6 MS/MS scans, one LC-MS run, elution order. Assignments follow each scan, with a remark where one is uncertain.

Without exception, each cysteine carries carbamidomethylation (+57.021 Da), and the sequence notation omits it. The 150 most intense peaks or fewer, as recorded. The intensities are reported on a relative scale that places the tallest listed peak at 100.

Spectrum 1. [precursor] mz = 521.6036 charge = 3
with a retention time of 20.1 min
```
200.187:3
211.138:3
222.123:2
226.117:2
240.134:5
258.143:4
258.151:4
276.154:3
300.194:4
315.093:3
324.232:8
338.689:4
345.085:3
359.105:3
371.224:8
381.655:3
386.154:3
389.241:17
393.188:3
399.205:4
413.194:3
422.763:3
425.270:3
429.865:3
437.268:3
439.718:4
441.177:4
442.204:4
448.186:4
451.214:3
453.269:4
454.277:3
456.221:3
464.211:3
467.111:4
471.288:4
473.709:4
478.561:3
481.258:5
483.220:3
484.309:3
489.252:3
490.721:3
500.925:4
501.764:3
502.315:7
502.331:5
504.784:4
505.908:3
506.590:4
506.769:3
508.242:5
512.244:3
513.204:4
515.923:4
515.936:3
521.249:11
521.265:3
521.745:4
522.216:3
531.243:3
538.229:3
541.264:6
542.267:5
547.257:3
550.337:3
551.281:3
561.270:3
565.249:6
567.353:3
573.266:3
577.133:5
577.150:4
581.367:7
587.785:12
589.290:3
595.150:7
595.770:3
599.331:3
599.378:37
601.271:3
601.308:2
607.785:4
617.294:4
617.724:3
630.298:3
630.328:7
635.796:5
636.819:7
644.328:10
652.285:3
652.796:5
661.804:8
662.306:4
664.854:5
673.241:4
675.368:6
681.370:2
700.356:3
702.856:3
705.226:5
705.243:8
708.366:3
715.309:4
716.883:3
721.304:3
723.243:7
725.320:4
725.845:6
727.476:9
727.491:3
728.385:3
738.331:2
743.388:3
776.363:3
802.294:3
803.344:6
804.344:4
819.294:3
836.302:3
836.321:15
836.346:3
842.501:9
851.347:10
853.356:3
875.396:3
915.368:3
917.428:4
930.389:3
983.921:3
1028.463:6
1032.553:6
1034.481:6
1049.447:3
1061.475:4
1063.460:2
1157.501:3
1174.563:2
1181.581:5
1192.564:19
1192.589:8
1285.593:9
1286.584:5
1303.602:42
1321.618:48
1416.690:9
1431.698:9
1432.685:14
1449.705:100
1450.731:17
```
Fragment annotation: -
Possible identities: unknown
Neutral mass: 1561.789 Da

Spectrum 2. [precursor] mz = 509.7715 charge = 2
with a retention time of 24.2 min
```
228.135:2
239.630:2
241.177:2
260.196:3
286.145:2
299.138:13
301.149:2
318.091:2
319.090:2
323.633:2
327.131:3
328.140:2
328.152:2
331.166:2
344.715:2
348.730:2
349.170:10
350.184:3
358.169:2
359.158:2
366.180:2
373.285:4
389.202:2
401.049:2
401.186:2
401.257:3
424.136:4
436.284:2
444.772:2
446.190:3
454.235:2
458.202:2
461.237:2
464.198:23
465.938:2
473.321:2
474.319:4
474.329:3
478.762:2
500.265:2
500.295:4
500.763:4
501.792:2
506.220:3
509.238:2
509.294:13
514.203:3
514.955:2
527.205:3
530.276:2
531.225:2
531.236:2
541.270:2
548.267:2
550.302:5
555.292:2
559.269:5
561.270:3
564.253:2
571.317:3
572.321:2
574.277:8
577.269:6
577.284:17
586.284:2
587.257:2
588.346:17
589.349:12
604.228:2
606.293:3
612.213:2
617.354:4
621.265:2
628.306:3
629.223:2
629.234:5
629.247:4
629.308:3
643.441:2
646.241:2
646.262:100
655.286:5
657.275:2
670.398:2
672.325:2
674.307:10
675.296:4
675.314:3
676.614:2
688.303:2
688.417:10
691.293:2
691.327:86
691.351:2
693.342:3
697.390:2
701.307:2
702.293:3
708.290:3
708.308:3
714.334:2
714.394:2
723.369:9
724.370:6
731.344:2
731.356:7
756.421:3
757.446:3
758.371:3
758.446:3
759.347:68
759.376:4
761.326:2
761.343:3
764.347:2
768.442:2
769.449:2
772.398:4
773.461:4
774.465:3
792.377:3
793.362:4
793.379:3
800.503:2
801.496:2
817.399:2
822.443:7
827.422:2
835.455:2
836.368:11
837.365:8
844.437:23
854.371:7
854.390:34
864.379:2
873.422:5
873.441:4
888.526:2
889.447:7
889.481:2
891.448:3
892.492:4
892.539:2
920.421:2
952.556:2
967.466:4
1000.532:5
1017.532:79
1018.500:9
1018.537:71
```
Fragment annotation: [(260.196, "y2 +LK"), (373.285, "y3 +I"), (617.354, "y5 +ED"), (773.461, "y6 +R"), (531.236, "b4"), (646.262, "b5 +D"), (323.633, "b5^2+"), (759.347, "b6 +I"), (756.421, "y6-NH3"), (514.203, "b4-NH3"), (629.234, "b5-NH3"), (731.356, "a6"), (500.763, "prec-H2O^2+"), (1018.537, "prec"), (774.465, "y6 M+1")]
Possible identities:
- NMREDILK | 0.45
- something unlisted | 0.55
Neutral mass: 1017.528 Da
Looks chimeric with: YYNLDDSK (2+, m/z 509.23): y3 349.170, y4 464.198, y5 577.284, y6 691.327, y7 854.390

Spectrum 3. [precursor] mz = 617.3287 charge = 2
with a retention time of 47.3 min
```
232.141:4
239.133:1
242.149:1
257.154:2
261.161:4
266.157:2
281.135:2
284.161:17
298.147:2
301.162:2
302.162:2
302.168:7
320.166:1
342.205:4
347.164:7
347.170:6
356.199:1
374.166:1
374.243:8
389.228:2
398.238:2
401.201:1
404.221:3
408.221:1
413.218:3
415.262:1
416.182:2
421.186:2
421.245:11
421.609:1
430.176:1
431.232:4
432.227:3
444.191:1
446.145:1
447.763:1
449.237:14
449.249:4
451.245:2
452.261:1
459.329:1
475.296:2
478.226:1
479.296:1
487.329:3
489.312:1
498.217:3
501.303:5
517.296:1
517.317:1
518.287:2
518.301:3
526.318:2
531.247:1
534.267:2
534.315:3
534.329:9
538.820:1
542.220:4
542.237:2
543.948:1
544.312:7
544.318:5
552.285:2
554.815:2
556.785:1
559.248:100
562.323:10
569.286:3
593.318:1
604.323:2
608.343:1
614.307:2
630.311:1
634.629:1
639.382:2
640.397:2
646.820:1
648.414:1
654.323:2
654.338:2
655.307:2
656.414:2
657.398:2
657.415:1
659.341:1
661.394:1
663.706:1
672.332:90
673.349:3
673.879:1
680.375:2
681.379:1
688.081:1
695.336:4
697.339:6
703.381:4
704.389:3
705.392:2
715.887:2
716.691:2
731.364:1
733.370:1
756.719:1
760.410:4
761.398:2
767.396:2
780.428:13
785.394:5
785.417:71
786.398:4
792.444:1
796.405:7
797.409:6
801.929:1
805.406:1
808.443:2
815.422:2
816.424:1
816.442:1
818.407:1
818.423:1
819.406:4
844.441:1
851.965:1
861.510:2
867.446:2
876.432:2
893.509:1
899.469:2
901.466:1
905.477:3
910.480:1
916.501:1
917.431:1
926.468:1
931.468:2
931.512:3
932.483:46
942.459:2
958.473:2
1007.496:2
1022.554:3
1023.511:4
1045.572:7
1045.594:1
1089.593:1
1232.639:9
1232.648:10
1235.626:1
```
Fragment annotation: -
Possible identities: unassigned
Neutral mass: 1232.643 Da

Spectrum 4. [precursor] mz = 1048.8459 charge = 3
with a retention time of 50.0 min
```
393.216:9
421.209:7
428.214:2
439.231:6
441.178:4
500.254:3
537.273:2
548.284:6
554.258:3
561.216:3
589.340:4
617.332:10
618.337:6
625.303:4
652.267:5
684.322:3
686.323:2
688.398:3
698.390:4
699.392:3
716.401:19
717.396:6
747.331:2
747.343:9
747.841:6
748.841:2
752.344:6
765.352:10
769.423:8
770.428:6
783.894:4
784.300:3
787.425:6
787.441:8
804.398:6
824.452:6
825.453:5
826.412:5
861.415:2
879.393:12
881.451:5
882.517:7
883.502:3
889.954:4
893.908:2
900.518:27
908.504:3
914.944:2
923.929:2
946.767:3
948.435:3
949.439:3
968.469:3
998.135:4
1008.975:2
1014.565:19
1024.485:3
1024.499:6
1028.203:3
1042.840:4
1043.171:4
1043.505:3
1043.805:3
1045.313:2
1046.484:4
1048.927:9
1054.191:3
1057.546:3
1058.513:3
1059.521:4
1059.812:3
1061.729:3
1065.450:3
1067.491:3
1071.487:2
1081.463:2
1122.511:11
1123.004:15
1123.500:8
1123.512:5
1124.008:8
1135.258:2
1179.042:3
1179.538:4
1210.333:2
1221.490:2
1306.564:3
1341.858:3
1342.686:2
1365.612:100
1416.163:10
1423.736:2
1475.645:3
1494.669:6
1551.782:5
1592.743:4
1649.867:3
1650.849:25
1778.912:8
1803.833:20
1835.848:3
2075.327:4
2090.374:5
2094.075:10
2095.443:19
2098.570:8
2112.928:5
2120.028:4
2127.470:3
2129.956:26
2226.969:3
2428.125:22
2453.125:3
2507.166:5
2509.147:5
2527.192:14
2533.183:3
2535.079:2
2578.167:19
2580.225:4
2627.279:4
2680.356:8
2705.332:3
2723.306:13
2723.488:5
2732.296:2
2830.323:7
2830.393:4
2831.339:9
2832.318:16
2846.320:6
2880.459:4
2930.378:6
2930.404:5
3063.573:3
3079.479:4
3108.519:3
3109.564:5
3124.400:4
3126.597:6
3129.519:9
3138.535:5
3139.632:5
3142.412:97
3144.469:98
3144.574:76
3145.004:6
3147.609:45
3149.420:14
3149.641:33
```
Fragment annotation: -
Possible identities: no confident match
Neutral mass: 3143.516 Da
Several fragments fit a peptide of similar m/z: SLGYPVVAINPNDPNVQPEDGYQQMIER (3+, m/z 1048.51): b4 421.209, y4 548.284, b6 617.332, b7 716.401, y6 804.398, b9 900.518, b10 1014.565, y8 1024.485, y11 1365.612, b15 1551.782, y13 1592.743, b16 1650.849, b17 1778.912, y15 1803.833, b20 2120.028, y18 2129.956, y21 2428.125, y22 2527.192, y24 2723.306

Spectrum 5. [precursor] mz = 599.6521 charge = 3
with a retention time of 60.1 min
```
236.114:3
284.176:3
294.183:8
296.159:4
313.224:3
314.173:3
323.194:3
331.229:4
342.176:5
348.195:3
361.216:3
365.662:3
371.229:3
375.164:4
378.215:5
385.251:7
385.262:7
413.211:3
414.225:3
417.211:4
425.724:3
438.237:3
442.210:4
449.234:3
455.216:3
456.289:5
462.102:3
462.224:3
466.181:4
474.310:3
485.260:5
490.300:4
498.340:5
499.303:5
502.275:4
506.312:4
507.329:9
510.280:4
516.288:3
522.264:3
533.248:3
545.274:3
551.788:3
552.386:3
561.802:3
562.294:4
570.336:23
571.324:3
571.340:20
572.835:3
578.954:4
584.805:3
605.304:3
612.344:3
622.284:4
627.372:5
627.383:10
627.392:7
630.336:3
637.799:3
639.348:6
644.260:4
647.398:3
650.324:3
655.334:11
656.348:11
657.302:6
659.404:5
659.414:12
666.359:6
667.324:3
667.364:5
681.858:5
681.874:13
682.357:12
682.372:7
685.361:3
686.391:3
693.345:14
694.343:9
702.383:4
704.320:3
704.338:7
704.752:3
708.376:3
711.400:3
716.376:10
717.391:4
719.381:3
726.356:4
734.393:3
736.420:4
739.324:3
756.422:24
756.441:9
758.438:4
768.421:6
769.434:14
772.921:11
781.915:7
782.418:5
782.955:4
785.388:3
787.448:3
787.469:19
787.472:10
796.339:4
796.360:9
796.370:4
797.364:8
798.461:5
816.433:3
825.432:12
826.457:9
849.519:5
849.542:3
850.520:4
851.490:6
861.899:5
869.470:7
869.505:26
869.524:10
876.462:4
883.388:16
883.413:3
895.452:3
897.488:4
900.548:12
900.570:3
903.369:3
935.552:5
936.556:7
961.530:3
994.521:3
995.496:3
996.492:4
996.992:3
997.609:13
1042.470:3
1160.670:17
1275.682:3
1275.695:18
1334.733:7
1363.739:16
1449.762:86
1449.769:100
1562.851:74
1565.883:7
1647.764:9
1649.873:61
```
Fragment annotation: -
Possible identities: unidentified
Neutral mass: 1795.934 Da

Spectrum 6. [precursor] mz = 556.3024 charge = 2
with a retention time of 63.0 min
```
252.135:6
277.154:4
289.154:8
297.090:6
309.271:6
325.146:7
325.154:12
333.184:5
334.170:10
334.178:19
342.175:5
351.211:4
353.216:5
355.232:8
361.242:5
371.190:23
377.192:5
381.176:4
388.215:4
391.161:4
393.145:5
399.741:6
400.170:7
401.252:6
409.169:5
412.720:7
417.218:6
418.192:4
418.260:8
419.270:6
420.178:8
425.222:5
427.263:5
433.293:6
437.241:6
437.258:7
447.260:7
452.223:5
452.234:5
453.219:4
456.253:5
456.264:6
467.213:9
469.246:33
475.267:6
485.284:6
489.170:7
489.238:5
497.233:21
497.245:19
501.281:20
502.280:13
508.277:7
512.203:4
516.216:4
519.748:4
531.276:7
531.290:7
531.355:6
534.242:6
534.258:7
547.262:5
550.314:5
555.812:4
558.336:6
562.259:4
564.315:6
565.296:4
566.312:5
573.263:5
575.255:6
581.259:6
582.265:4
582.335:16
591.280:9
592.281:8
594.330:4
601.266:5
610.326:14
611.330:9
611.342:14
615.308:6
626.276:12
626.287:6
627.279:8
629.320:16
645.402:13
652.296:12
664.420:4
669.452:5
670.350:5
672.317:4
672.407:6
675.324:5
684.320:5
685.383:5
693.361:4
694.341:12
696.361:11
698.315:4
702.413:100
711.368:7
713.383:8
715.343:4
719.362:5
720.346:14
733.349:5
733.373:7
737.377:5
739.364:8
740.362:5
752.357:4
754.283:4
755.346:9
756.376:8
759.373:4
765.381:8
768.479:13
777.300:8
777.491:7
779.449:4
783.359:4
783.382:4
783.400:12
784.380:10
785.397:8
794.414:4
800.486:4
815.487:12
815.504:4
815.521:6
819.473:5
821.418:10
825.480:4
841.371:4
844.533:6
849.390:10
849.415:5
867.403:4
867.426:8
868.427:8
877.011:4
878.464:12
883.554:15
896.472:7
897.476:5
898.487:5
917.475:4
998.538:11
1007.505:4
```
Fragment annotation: -
Possible identities: none found
Neutral mass: 1110.590 Da

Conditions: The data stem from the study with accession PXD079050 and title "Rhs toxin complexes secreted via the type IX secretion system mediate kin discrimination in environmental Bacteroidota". The sample under study is from Chryseobacterium nematophagum. Sample conditions: material: culture supernatant (secreted proteins); time: overnight culture; extract: TCA precipitation. Proteins were cut into peptides with trypsin. Acquisition instrument: timsTOF HT.